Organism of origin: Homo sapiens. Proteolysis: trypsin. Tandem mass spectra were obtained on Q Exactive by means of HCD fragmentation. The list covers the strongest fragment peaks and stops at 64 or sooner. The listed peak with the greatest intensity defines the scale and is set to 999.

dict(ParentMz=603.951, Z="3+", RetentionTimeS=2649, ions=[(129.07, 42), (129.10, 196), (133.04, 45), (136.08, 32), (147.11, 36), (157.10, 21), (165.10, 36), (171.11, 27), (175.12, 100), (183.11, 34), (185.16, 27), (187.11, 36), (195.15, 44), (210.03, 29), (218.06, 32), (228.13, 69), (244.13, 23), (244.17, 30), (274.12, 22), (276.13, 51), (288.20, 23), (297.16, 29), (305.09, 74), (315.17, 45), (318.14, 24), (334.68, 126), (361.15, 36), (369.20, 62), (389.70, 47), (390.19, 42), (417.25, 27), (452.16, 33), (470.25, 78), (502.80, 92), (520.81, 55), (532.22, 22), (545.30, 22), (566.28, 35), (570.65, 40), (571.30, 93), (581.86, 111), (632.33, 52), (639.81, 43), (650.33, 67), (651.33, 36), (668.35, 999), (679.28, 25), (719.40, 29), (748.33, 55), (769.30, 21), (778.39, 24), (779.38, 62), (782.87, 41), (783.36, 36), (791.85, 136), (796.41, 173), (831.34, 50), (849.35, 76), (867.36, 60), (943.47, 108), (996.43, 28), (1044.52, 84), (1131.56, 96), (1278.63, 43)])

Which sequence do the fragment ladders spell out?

Precursor m/z 603.951, charge 3+, neutral mass 1808.831 Da.

The y series is read from the C-terminus and starts from water plus a proton (19.018):
y1 175.12: +156.10 = R
y3 369.20: +194.08 = a gap that may be G + H (this step gives no order)
y4 470.25: +101.05 = T
y5 571.30: +101.05 = T
y6 668.35: +97.05 = P
y7 796.41: +128.06 = Q
y8 943.47: +147.06 = F
y9 1044.52: +101.05 = T
y10 1131.56: +87.04 = S
y11 1278.63: +147.07 = F
Last y -> MH+ (whole peptide): 531.21 = unidentified residues

b series, read from the N-terminus, starting from a proton (1.007):
b? 129.07: +128.06 = a gap that may be Q, or A + G (this step gives no order)
b? 228.13: +99.06 = V
b? 315.17: +87.04 = S
b? 532.22: +217.05 = a gap that may be C(+57.02) + G (this step gives no order)
b? 679.28: +147.06 = F
b? 867.36: +188.08 = a gap that may be G + M, or S + T (this step gives no order)

From these steps alone: (128.06 Da)VS(217.05 Da)FSTFQPTT(194.08 Da)R.

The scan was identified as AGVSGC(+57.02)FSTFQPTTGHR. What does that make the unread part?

128.06 = AG (calculated 128.059)
217.05 = GC(+57.02) (calculated 217.052)
194.08 = GH (calculated 194.080)
Calculated mass 1808.826 Da; observed 1808.831 Da.

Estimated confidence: 0.99
Fragment ions:
- b2+, 129.07
- internal GV-CO, 129.10
- immonium C(cam), 133.04
- internal GV, 157.10
- y1+, 175.12
- internal VS, 187.11
- internal GC(+57.02), 218.06
- b3+, 228.13
- internal GVS, 244.13
- internal FQ, 276.13
- b4-H2O+, 297.16
- internal SGC(+57.02), 305.09
- b4+, 315.17
- y6++, 334.68
- y3+, 369.20
- y7-H2O++, 389.70
- y7-NH3++, 390.19
- internal SGC(+57.02)F, 452.16
- y4+, 470.25
- b6+, 532.22
- y10++, 566.28
- y5+, 571.30
- y11++, 639.81
- y6-H2O+, 650.33
- y6-NH3+, 651.33
- y6+, 668.35
- b7+, 679.28
- y13++, 748.33
- y7-H2O+, 778.39
- y7-NH3+, 779.38
- y14++, 791.85
- y7+, 796.41
- b9-H2O+, 849.35
- b9+, 867.36
- y8+, 943.47
- b10-H2O+, 996.43
- y9+, 1044.52
- y10+, 1131.56
- y11+, 1278.63